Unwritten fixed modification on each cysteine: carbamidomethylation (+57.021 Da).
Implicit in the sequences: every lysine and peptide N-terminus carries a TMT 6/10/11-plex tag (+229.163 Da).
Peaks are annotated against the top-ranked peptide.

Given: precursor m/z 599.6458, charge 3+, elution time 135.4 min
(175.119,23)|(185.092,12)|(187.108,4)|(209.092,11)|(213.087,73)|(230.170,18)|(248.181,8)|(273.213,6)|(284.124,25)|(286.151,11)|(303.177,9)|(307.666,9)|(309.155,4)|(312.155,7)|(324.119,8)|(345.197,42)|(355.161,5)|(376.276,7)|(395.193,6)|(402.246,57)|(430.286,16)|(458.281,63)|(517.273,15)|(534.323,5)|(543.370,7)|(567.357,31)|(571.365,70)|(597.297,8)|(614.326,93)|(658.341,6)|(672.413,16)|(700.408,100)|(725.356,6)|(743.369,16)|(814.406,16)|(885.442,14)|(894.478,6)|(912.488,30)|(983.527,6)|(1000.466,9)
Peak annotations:
- y1, 175.119
- y2, 303.177
- y3, 402.246
- y4, 517.273
- y5, 614.326
- y5(2+), 307.666
- y6, 743.369
- y7, 814.406
- y8, 885.442
- y9, 1000.466
- b1, 345.197
- b2, 458.281
- b3, 571.365
- b4, 700.408
- b6, 912.488
- b7, 983.527
- y2-NH3, 286.151
- y5-NH3, 597.297
- y6-H2O, 725.356
- b6-H2O, 894.478
- a2, 430.286
- a3, 543.370
- a4, 672.413
- int PD-CO, 185.092
- int PD, 213.087
- int PDA, 284.124
- int PDV, 312.155
- int PDAA, 355.161
- cleaved tag, 230.170
Peptide call: DILEPDAAEPDVQR
Probability: 99%
Modifications: only the fixed ones
Calculated monoisotopic mass: 1795.9155 Da
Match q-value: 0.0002
Species: Homo sapiens
Neutral mass: 1795.916 Da

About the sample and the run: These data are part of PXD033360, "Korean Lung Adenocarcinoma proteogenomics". The biological material was derived from Homo sapiens. Proteogenomic study of lung adenocarcinoma in never-smokers lacking EGFR and ALK alterations, integrating genome, transcriptome and TMT-based proteome and phosphoproteome of tumors and adjacent normal tissue. Tumors were classified into proliferation, immune, angiogenesis and metabolism subgroups with distinct outcomes. Each run is one high-pH fraction of a TMT 10-plex set mixing several patients' samples. Experimental condition: material: lung tissue; clinical group: never-smoker lung adenocarcinoma without EGFR or ALK alteration; extract: tryptic peptides, high-pH reversed-phase fraction, global proteome; fraction: 1. Digestion: trypsin. Mass spectrometer Q Exactive, fragmentation HCD.